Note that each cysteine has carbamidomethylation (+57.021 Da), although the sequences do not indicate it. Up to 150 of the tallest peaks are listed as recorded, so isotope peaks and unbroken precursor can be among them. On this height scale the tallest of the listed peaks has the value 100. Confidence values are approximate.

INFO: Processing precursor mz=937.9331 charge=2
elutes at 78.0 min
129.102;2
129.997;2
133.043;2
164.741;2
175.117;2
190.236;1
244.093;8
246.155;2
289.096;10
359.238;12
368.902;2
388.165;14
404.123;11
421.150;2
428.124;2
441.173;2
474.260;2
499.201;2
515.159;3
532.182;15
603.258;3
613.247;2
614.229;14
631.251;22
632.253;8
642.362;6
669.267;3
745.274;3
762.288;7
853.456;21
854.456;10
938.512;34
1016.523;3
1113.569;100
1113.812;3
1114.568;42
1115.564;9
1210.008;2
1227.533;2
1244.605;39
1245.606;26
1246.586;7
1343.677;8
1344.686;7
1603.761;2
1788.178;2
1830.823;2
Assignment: NECQVMPYPNPADIAR
Assignment confidence: 0.99
Modified residues: only the fixed ones; Calculated mass: 1873.8451 Da; Error: +3.5 ppm; Protein: Dipeptide-binding protein (dppA, P23847); Stretches of unproven order: N1-E2, P9-N10, P11-A12
Annotated peaks:
133.043  imm C(cam)
175.117  y1
244.093  b2
246.155  y2
289.096  internal-CQ
359.238  y3
388.165  internal-CQV
404.123  b3
474.260  y4
515.159  b4-NH3
532.182  b4
603.258  a5
613.247  b5-H2O
614.229  b5-NH3
631.251  b5
632.253  b5 isotope
642.362  y6
745.274  b6-NH3
762.288  b6
853.456  y8
854.456  y8 isotope
1016.523  y9
1113.569  y10
1114.568  y10 isotope
1115.564  y10 2nd isotope
1244.605  y11
1245.606  y11 isotope
1343.677  y12
1344.686  y12 isotope

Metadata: Source species: Escherichia coli. Sample details: strain: K-12; material: cell pellet; medium: M9 minimal medium with glucose. Cleaved with trypsin. Note that the data were acquired on Q Exactive Plus with HCD fragmentation.